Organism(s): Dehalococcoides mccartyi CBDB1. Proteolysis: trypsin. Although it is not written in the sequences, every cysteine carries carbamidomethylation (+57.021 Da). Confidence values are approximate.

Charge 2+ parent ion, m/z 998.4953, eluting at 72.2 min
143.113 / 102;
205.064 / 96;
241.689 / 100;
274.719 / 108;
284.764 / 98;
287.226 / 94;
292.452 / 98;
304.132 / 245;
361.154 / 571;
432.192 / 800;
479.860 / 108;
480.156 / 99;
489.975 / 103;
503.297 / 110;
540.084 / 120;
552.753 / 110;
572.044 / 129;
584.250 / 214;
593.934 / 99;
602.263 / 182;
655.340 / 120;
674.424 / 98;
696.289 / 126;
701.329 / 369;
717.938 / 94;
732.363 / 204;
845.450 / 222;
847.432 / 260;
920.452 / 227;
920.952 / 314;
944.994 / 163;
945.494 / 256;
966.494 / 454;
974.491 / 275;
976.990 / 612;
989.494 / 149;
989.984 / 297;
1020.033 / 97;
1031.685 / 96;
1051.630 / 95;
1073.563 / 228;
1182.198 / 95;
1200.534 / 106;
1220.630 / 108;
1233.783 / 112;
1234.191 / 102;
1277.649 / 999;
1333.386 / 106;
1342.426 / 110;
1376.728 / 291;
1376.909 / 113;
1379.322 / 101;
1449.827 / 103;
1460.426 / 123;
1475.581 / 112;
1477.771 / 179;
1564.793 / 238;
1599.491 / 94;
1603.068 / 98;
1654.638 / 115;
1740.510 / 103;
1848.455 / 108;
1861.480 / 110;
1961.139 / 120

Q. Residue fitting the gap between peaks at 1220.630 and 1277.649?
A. They sit 57.019 apart, and that matches glycine (G) (residue mass 57.021).

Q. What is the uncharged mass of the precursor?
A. Result 1994.976 Da; calc: (m/z − 1.00728) × 2.

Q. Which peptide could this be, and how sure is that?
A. (+43.01)-LM(+15.99)GASTVGFVEINDNNKK (90%)

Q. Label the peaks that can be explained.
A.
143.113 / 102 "unknown";
205.064 / 96 "M(+15.99)G internal";
241.689 / 100 "unknown";
274.719 / 108 "unknown";
284.764 / 98 "unknown";
287.226 / 94 "unknown";
292.452 / 98 "unknown";
304.132 / 245 "b2";
361.154 / 571 "b3";
432.192 / 800 "b4";
479.860 / 108 "unknown";
480.156 / 99 "unknown";
489.975 / 103 "unknown";
503.297 / 110 "y4";
540.084 / 120 "unknown";
552.753 / 110 "unknown";
572.044 / 129 "unknown";
584.250 / 214 "unknown";
593.934 / 99 "unknown";
602.263 / 182 "b6-H2O";
655.340 / 120 "b7-CH4SO";
674.424 / 98 "unknown";
696.289 / 126 "unknown";
701.329 / 369 "b7-H2O";
717.938 / 94 "unknown";
732.363 / 204 "y6";
845.450 / 222 "y7";
847.432 / 260 "unknown";
920.452 / 227 "y17++";
920.952 / 314 "y17++ iso1";
944.994 / 163 "unknown";
945.494 / 256 "unknown";
966.494 / 454 "p-CH4SO++";
974.491 / 275 "y8";
976.990 / 612 "unknown";
989.494 / 149 "p-H2O++";
989.984 / 297 "p-NH3++";
1020.033 / 97 "unknown";
1031.685 / 96 "unknown";
1051.630 / 95 "unknown";
1073.563 / 228 "y9";
1182.198 / 95 "unknown";
1200.534 / 106 "unknown";
1220.630 / 108 "y10";
1233.783 / 112 "unknown";
1234.191 / 102 "unknown";
1277.649 / 999 "y11";
1333.386 / 106 "unknown";
1342.426 / 110 "unknown";
1376.728 / 291 "y12";
1376.909 / 113 "unknown";
1379.322 / 101 "unknown";
1449.827 / 103 "unknown";
1460.426 / 123 "unknown";
1475.581 / 112 "unknown";
1477.771 / 179 "y13";
1564.793 / 238 "y14";
1599.491 / 94 "unknown";
1603.068 / 98 "unknown";
1654.638 / 115 "unknown";
1740.510 / 103 "unknown";
1848.455 / 108 "unknown";
1861.480 / 110 "unknown";
1961.139 / 120 "unknown"

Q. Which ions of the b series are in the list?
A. b2, b3 and b4.

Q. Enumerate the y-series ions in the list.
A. y4, y6, y7, y8, y9, y10, y11, y12, y13, y14 and y17.

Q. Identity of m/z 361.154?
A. At m/z 361.154: b3, corresponding to the first 3 residues (LMG), charge 1+.

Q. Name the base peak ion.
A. m/z 1277.649: y11, the last 11 residues (GFVEINDNNKK), charge 1+.